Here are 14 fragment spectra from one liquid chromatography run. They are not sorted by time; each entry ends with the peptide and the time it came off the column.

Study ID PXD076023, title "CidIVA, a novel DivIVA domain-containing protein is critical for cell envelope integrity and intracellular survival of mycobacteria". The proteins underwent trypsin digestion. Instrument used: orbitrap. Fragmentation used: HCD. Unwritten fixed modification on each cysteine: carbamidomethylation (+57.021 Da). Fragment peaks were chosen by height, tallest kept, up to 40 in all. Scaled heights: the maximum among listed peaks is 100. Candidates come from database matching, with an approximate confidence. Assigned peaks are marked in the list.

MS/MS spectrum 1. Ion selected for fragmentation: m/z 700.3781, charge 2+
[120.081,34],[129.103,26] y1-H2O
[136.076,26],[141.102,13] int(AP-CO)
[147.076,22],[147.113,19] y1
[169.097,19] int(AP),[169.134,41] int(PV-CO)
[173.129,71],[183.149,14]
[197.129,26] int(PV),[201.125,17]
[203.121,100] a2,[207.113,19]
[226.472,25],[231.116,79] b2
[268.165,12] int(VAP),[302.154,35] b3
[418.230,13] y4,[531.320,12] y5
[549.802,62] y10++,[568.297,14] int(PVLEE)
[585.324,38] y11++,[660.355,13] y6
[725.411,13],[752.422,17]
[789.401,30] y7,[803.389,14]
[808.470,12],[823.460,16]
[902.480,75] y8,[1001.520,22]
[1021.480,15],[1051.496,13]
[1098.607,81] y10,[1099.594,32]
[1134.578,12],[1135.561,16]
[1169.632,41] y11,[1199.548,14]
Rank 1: MVAPVLEEIAAEK
Conf.: 99%
Elution time: 45.6 minutes

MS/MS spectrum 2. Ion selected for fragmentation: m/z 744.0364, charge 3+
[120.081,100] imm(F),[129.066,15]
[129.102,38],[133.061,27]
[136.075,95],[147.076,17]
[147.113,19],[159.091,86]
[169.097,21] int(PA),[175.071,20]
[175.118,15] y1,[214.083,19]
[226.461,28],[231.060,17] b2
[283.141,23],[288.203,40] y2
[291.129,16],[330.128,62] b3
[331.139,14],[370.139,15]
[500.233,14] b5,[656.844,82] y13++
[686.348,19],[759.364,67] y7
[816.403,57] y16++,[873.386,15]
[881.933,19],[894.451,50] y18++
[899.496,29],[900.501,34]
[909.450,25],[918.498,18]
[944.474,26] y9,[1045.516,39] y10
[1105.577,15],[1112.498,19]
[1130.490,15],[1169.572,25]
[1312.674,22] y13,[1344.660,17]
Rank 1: DDVLGVFGDPAVTGKPSGDDLR
Conf.: 99%
Elution time: 44.7 minutes

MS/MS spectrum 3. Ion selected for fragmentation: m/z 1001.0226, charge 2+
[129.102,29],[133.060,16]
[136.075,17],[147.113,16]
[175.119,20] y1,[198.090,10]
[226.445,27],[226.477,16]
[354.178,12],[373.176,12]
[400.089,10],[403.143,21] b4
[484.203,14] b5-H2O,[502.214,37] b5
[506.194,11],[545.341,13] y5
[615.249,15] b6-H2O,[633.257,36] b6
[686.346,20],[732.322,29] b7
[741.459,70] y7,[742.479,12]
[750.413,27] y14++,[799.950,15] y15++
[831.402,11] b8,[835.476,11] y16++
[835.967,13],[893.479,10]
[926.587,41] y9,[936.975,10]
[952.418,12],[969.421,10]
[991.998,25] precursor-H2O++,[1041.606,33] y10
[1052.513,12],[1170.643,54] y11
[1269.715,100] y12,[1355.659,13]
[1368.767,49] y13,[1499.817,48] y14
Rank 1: ESDAVMVVEDGKPVGVLTR
Conf.: 99%
Elution time: 37.2 minutes

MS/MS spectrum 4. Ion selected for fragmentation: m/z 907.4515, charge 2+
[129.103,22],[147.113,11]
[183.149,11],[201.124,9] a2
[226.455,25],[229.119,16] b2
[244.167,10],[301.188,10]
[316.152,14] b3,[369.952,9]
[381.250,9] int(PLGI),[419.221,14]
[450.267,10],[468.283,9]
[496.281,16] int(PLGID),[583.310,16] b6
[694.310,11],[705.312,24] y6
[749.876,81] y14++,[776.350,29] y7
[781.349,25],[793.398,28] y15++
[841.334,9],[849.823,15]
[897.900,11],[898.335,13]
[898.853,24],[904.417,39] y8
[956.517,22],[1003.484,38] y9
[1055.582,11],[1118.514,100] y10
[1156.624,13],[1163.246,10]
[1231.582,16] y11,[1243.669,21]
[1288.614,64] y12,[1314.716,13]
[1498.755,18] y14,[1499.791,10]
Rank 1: VESPLGIDVQAGSEEQR
Conf.: 99%
Elution time: 34.8 minutes

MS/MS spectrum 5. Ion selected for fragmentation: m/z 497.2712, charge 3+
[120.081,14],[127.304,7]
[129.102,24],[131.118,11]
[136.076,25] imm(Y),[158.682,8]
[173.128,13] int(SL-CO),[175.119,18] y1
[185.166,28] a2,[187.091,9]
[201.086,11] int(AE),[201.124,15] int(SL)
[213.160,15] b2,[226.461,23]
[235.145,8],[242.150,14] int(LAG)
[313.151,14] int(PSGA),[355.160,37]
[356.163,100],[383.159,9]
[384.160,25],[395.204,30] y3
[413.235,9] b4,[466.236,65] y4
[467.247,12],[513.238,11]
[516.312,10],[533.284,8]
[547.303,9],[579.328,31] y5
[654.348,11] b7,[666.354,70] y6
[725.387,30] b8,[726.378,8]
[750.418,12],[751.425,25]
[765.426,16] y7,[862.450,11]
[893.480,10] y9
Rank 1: LVAEPSGAVSLAGYR
Conf.: 99%
Elution time: 35.2 minutes

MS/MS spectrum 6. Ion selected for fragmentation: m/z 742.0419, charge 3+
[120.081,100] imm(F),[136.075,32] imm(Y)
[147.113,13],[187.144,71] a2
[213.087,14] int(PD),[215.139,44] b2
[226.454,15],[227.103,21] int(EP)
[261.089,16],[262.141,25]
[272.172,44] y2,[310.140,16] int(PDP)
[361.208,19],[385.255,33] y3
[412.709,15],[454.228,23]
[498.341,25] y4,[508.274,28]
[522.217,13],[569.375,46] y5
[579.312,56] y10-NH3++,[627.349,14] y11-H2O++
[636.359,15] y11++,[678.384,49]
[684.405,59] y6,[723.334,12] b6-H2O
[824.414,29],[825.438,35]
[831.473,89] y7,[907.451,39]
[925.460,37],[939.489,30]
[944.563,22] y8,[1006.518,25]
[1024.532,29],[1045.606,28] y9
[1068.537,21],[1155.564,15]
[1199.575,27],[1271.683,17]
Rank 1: TLYSFEPDPETLFDALLPR
Conf.: 99%
Elution time: 56.4 minutes

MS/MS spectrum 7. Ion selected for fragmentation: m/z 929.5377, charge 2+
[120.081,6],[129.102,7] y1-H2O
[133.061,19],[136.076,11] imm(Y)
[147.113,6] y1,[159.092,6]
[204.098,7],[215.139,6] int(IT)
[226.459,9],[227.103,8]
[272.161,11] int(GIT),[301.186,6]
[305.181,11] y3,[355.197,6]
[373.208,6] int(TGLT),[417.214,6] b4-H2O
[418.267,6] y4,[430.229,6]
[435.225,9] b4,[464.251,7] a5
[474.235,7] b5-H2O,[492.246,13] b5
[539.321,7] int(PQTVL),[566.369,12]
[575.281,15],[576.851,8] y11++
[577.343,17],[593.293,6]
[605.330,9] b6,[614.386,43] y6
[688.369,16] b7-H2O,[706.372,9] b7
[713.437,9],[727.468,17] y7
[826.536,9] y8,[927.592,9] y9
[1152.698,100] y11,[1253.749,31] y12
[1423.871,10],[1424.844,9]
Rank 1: YGITGLTPQTVLPVIGTK
Conf.: 99%
Elution time: 51.8 minutes

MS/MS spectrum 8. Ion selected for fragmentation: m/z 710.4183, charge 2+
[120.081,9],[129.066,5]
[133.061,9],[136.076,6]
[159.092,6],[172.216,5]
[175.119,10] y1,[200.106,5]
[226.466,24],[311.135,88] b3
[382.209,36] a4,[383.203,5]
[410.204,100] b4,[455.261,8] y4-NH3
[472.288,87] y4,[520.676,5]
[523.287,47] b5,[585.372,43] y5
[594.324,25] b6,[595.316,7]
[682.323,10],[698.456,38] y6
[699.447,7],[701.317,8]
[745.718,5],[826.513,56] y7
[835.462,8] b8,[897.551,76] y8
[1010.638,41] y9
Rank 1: [Gln->pyro-Glu]-QAQVLAQILPTVR
Conf.: 99%
Elution time: 55.1 minutes

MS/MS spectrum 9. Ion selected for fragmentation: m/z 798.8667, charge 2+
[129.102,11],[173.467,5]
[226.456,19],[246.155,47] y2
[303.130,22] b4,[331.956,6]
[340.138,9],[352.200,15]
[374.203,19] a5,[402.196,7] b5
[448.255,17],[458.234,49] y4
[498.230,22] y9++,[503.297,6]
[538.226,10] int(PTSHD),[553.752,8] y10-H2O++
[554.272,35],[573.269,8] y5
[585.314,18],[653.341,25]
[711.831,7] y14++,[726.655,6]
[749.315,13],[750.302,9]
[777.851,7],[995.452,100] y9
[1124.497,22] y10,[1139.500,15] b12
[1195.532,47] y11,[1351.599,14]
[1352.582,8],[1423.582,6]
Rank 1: SSAGVAEPTSHDPDAR
Conf.: 99%
Elution time: 10.0 minutes

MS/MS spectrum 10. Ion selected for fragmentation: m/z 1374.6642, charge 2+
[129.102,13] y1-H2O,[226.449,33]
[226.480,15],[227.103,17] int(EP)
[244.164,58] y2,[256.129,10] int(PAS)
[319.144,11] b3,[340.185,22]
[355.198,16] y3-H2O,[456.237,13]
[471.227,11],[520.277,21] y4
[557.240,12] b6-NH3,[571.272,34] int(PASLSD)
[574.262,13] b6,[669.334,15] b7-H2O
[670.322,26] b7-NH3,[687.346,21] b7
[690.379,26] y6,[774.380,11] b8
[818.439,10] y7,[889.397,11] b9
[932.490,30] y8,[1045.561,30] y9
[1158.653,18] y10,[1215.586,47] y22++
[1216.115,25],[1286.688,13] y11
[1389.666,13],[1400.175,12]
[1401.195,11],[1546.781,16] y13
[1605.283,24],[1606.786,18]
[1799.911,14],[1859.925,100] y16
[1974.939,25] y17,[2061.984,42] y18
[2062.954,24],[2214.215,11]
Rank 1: GFNPASLSDPSEMEQLLNQGIFEPK
Conf.: 99%
Elution time: 55.1 minutes

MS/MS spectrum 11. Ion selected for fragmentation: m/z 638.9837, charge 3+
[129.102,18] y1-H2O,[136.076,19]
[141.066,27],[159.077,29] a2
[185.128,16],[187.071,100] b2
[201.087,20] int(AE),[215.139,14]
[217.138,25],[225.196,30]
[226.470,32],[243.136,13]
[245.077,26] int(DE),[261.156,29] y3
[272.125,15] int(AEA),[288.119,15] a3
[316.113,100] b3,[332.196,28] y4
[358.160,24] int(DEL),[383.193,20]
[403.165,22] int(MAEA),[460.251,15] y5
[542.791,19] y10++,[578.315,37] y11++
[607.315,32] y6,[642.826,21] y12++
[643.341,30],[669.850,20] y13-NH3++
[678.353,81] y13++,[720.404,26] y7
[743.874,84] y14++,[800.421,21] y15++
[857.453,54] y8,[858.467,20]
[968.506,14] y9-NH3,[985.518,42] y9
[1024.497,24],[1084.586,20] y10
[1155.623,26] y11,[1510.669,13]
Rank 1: ADELMAEAVQHLFQAGGK
Conf.: 99%
Elution time: 51.5 minutes

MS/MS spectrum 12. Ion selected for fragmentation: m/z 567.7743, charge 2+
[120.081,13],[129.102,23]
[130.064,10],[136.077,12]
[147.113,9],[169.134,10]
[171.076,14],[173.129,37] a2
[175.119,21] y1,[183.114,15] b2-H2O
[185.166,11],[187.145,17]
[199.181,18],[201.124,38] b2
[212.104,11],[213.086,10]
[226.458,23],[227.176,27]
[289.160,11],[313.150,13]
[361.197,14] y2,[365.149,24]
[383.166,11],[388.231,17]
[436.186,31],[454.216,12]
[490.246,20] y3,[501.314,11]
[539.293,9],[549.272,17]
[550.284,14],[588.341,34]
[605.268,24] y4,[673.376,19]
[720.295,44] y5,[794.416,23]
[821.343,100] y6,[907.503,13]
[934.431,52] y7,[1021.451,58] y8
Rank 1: LSLTDDEWR
Conf.: 99%
Elution time: 33.5 minutes

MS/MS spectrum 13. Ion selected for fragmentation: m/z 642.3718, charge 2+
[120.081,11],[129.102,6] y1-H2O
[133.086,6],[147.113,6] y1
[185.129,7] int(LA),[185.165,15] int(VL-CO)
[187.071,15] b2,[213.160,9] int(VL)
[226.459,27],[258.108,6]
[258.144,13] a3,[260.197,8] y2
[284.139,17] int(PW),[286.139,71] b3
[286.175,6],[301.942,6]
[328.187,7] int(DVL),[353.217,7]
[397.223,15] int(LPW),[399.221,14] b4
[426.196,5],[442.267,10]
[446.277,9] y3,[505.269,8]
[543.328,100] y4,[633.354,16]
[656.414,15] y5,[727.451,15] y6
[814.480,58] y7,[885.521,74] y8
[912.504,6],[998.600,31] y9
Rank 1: ADVLASALPWLK
Conf.: 99%
Elution time: 52.5 minutes

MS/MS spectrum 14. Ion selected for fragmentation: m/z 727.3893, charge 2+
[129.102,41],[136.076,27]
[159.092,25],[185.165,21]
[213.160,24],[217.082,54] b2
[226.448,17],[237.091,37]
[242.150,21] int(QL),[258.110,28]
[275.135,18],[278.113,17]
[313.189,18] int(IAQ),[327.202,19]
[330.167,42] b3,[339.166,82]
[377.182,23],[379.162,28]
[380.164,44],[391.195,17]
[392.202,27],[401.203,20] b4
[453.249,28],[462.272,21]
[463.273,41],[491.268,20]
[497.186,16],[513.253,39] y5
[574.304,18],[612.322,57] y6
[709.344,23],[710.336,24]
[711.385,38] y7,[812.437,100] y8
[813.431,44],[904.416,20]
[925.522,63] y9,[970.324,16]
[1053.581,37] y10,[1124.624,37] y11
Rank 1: SEIAQLTVVGSHGR
Conf.: 99%
Elution time: 27.0 minutes